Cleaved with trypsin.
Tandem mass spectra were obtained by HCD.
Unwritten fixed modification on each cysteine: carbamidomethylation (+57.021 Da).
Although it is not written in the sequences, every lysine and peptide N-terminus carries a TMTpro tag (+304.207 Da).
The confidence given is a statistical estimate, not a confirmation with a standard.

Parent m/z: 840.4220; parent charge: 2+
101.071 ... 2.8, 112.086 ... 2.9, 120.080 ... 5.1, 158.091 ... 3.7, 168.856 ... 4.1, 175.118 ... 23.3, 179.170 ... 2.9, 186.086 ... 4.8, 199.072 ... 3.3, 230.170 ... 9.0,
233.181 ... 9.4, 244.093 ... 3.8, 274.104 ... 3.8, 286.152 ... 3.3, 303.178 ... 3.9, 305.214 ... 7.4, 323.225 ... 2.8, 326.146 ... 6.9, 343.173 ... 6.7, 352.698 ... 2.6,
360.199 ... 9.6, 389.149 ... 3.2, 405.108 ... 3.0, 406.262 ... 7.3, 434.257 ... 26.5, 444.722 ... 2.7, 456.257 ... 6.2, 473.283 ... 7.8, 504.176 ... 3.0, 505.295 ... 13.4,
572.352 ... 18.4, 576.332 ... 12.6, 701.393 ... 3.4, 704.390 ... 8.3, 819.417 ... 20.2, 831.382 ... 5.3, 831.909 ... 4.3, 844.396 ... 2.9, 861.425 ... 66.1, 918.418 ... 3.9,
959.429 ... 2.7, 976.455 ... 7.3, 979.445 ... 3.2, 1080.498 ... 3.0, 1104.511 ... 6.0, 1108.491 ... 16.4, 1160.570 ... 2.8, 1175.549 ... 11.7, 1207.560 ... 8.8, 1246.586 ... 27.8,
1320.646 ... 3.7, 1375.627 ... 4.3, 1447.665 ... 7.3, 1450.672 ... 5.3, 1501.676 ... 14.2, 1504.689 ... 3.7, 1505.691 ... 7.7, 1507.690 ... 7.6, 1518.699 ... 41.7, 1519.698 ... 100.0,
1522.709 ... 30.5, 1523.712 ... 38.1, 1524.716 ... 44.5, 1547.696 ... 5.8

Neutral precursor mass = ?
Subtract 1.00728 from the m/z and multiply the result by 2: 1678.829 Da.

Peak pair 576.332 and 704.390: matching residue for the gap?
The residue matching the gap of 128.058 is glutamine (Q), residue mass 128.059.

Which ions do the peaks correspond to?
175.118 y1, 303.178 y2, 360.199 y3, 473.283 y4, 572.352 y5, 701.393 y6, 861.425 y7, 976.455 y8, 1104.511 y9, 1175.549 y10, 1246.586 y11, 434.257 b1, 505.295 b2, 576.332 b3, 704.390 b4, 819.417 b5, 979.445 b6, 1108.491 b7, 1207.560 b8, 1320.646 b9, 158.091 y1-NH3, 286.152 y2-NH3, 343.173 y3-NH3, 456.257 y4-NH3, 844.396 y7-NH3, 959.429 y8-NH3, 406.262 a1, 1080.498 a7, 831.909 parent-NH3(2+), 186.086 internal GQ, 244.093 internal QD, 389.149 internal CEV, 405.108 internal DCE, 504.176 internal DCEV, 101.071 imm(Q), 112.086 imm(R-NH3), 305.214 tag ion

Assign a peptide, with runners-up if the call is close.
EAAQDCEVLGQR - confident, 99%

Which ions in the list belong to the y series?
y1, y2, y3, y4, y5, y6, y7, y8, y9, y10 and y11.

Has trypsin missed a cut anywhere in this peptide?
Zero.

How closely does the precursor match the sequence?
Using the theoretical m/z of 840.4207, one obtains an error of +1.5 ppm.

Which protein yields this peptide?
Thromboxane-A synthase (TBXAS1, P24557, Homo sapiens), residues 413 to 424.